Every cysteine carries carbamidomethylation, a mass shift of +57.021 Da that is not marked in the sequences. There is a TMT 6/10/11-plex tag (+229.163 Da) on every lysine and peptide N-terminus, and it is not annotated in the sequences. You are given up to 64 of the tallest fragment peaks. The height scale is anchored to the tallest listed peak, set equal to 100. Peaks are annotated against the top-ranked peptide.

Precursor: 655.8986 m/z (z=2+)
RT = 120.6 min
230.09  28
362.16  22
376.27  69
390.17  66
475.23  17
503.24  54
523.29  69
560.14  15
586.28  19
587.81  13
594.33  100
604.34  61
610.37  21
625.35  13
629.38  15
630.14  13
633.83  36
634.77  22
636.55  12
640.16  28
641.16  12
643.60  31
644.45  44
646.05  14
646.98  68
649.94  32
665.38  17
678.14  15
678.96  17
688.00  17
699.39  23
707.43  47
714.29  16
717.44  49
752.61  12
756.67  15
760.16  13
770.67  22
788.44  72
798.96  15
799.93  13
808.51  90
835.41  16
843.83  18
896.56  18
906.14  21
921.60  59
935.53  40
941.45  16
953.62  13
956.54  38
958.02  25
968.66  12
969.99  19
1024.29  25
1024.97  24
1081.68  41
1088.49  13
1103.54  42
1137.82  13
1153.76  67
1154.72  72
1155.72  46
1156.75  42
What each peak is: a1 at 362.16, y1 at 376.27, b1 at 390.17, a2 at 475.23, b2 at 503.24, y2 at 523.29, b3-H2O at 586.28, y3 at 594.33, b3 at 604.34, p-H2O 2+ at 646.98, b4-H2O at 699.39, y4 at 707.43, b4 at 717.44, b5 at 788.44, y5 at 808.51, y6 at 921.60, b6 at 935.53
Candidate: CLTIAFK
Estimated confidence: 99%
Other possibilities: none
Precursor mass error: -0.6 ppm | Intensity explained: 46% | Bond coverage: 6 of 6 | Protein match: 1-phosphatidylinositol 4,5-bisphosphate phosphodiesterase delta-3 (PLCD3, Q8N3E9) | Residues: 138-144 | Observed mass: 1309.783 Da | Order not shown by the fragments: none

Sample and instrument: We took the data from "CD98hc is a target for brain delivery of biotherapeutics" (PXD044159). Sample origin: Homo sapiens. Digestion enzyme: trypsin. The instrument in this experiment was Orbitrap Fusion; ions were fragmented by CID. Fragments were measured at unit resolution, so match them within 0.5 m/z.